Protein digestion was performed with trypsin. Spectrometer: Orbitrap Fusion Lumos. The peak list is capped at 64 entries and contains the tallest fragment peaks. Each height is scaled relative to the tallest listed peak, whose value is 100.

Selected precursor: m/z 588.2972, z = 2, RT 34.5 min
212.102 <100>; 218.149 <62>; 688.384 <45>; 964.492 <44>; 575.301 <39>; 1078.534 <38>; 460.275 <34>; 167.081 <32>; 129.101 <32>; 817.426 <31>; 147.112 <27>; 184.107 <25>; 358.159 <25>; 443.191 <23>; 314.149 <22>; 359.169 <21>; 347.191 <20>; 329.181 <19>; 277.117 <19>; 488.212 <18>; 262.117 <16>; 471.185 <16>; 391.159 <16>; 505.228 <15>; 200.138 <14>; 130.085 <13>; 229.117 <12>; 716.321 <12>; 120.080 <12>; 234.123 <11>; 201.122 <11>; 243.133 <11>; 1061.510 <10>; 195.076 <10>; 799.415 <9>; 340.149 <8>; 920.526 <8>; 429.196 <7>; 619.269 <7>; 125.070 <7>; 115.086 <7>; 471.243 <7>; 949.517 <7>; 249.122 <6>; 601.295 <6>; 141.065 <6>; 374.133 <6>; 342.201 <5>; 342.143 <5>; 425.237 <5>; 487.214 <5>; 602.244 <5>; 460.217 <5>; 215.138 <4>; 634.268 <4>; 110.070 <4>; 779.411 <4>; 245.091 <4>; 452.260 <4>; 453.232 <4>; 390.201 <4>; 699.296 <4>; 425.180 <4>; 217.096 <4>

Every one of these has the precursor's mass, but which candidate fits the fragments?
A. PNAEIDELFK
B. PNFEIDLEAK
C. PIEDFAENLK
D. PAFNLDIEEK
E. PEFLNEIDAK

Choose B, PNFEIDLEAK. The counts of b and y ions that match are 4 for A, 14 for B, 2 for C, 2 for D and 6 for E.

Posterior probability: 99%
Peaks accounted for: 120.080 (imm. F), 129.101 (y(1)-H2O), 130.085 (y(1)-NH3), 147.112 (y(1)), 184.107 (a(2)), 195.076 (b(2)-NH3), 200.138 (y(2)-H2O), 201.122 (y(2)-NH3), 212.102 (b(2)), 215.138 (int(EI-CO)), 218.149 (y(2)), 229.117 (int(ID)), 234.123 (int(NF-CO)), 243.133 (int(EI)), 249.122 (int(FE-CO)), 262.117 (int(NF)), 277.117 (int(FE)), 329.181 (y(3)-H2O), 340.149 (int(EID-H2O)), 342.143 (b(3)-NH3), 342.201 (int(IDL)), 347.191 (y(3)), 358.159 (int(EID)), 359.169 (b(3)), 390.201 (int(FEI)), 391.159 (int(NFE)), 429.196 (int(DLEA)), 460.217 (a(4)), 460.275 (y(4)), 471.185 (b(4)-NH3), 471.243 (int(EIDL)), 488.212 (b(4)), 505.228 (int(FEID)), 575.301 (y(5)), 601.295 (b(5)), 688.384 (y(6)), 699.296 (b(6)-NH3), 716.321 (b(6)), 799.415 (y(7)-H2O), 817.426 (y(7)), 964.492 (y(8)), 1061.510 (y(9)-NH3), 1078.534 (y(9))